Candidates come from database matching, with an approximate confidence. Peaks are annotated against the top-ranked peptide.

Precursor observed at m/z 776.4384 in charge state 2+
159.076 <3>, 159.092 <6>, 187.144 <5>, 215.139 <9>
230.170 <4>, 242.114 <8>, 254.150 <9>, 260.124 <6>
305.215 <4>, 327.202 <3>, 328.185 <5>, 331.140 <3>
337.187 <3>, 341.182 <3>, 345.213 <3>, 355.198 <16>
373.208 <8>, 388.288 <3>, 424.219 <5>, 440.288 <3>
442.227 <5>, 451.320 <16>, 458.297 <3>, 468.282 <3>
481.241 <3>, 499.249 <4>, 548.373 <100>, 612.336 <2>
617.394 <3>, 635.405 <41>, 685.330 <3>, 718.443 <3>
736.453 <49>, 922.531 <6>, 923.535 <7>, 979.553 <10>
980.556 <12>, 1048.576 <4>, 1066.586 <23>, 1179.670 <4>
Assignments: 451.320 [y1 +K(tmtpro)], 548.373 [y2 +P], 635.405 [y3 +S], 736.453 [y4 +T], 922.531 [y5 +W], 979.553 [y6 +G], 1066.586 [y7 +S], 1179.670 [y8 +L], 215.139 [b2 +LT], 373.208 [b4 +GT], 617.394 [y3-H2O], 718.443 [y4-H2O], 1048.576 [y7-H2O], 254.150 [b3-H2O], 355.198 [b4-H2O], 468.282 [b5-H2O], 612.336 [b7-H2O], 187.144 [a2], 345.213 [a4], 159.076 [internal TG], 242.114 [internal TGT-H2O], 260.124 [internal TGT], 331.140 [internal SGW], 159.092 [imm. W], 305.215 [whole tag]
Candidate peptides:
#1 LTGTLSGWTSPK(tmtpro) [secure, 99%]
Calculated monoisotopic mass: 1550.8629 Da | Matched intensity: 84%

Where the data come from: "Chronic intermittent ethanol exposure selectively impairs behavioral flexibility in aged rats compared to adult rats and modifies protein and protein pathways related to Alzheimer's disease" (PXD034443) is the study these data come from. The sample was taken from Rattus norvegicus. Digested with trypsin. The data come from Q Exactive HF.